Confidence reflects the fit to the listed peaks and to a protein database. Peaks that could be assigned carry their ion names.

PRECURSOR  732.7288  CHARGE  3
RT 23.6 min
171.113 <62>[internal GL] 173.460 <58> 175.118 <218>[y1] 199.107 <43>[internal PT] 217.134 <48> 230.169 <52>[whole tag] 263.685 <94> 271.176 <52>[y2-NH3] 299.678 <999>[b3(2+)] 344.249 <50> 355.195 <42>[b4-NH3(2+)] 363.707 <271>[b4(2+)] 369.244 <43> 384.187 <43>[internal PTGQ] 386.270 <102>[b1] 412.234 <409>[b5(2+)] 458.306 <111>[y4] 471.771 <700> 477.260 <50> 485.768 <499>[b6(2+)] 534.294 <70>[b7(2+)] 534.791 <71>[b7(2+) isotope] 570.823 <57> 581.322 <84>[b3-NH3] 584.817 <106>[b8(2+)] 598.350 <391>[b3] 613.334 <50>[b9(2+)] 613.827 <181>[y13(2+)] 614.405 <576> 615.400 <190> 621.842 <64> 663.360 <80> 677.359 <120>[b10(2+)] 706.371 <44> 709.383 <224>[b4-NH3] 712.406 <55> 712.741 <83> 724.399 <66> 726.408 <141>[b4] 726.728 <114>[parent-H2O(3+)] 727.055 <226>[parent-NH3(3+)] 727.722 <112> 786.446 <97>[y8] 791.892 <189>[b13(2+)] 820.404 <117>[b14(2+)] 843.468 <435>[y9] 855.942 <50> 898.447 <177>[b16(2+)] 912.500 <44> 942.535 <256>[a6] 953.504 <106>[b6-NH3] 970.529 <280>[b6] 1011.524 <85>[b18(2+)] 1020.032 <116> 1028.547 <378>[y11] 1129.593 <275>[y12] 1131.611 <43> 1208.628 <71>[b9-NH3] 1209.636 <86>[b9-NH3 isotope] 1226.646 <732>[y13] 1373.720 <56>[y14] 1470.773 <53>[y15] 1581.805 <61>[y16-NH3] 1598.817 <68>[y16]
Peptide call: [TMT6plex]-RPDQPFPTGQGGDGVGLLR
Assignment confidence: near certain, 99%
Molecular formula: C93[13C]4H155N28[15N]O29; Monoisotopic mass: 2195.1650 Da; Share of listed intensity explained: 76%; Bonds covered: 15 of 18; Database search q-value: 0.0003; Residues whose order the peaks leave open: P2-D3, G12-D13

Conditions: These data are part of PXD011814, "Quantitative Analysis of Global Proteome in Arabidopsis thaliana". The sample was prepared from Arabidopsis thaliana. The peptides come from proteins digested with trypsin. MS2 spectra: HCD, acquired on Q Exactive.